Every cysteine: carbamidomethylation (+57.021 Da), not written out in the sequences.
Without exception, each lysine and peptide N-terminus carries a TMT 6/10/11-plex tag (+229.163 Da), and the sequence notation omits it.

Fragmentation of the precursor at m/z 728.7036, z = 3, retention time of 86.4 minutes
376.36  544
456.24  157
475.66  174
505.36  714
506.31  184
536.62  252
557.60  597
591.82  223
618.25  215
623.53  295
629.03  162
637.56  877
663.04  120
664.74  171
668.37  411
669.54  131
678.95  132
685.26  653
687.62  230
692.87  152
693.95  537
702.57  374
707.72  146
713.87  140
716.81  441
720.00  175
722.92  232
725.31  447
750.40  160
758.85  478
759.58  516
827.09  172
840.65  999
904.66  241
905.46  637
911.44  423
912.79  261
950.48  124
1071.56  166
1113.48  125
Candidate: HLENLNYCWGYEK (confidence 99%)
Molecular formula: C94[13C]8H148N22[15N]2O27S
Cleavages seen: 7 of 12
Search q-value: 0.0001
Source protein: EGF domain-specific O-linked N-acetylglucosamine transferase (Eogt, Q8BYW9)
Location: 72-84
Organism: Mus musculus
Measured neutral mass: 2183.089 Da
Explained peaks: {"y1": 376.36, "y2": 505.36, "y3": 668.37, "y4": 725.31, "y5": 911.44, "y5++": 456.24, "y6": 1071.56, "y6++": 536.62, "y7++": 618.25, "b6": 950.48, "b6++": 475.66, "b7": 1113.48, "b7++": 557.60, "b8++": 637.56, "b10++": 758.85, "b11++": 840.65, "y2 isotope": 506.31, "y3 isotope": 669.54}

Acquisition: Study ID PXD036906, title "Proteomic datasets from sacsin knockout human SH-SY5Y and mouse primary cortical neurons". The sample derives from Mus musculus. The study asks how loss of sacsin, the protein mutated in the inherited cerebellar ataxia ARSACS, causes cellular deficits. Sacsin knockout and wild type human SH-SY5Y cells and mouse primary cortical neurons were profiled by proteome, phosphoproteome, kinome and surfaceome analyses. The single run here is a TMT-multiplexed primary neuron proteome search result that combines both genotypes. For digestion, trypsin was used. How were the ions fragmented? By CID. MS2 resolution: low (0.5 m/z tolerance).